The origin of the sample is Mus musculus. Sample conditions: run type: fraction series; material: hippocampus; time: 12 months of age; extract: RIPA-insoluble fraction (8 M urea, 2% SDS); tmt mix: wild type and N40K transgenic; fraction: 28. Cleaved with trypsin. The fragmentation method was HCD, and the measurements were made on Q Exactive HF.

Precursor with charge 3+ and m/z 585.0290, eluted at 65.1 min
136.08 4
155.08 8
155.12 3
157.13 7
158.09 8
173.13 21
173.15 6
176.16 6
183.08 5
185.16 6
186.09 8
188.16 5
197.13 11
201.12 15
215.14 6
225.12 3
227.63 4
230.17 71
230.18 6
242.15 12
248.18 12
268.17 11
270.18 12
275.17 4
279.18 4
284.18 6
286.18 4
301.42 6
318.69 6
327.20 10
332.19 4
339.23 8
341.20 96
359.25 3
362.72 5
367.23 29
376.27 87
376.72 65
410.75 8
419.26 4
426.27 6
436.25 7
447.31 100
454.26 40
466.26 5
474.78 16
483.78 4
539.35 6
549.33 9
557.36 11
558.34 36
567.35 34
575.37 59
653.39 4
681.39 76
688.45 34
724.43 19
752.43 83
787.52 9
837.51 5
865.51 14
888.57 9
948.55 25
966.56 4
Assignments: 158.09: NA-CO internal | 173.13: SL-CO internal | 186.09: NA internal | 197.13: IT-H2O internal | 201.12: SL internal | 215.14: IT internal | 227.63: b2 2+ | 230.17: cleaved tag | 242.15: LQ internal | 268.17: AIT-H2O internal | 275.17: b3-H2O 2+ | 284.18: b3 2+ | 286.18: AIT internal | 332.19: b4-H2O 2+ | 339.23: a1 | 341.20: b4 2+ | 359.25: y1-NH3 | 367.23: b1 | 376.27: y1 | 376.72: b5 2+ | 426.27: a2 | 436.25: b2-H2O | 447.31: y2 | 454.26: b2 | 474.78: b7-H2O 2+ | 483.78: b7 2+ | 539.35: a3 | 549.33: b3-H2O | 557.36: y3-H2O | 558.34: y3-NH3 | 567.35: b3 | 575.37: y3 | 653.39: a4 | 681.39: b4 | 688.45: y4 | 724.43: a5 | 752.43: b5 | 787.52: y5 | 837.51: a6 | 865.51: b6 | 888.57: y6 | 948.55: b7-H2O | 966.56: b7
Peptide: [TMT6plex]-HSLNAITVLQAK[TMT6plex] (99%)
Precursor mass error: -0.7 ppm
Intensity explained: 89%
Bond coverage: 11 of 11
Protein match: Protein phosphatase 1 regulatory subunit 29 (Elfn2, Q68FM6)
Neutral mass: 1752.065 Da
Termini: one end was not made by the enzyme
Order taken from the database: none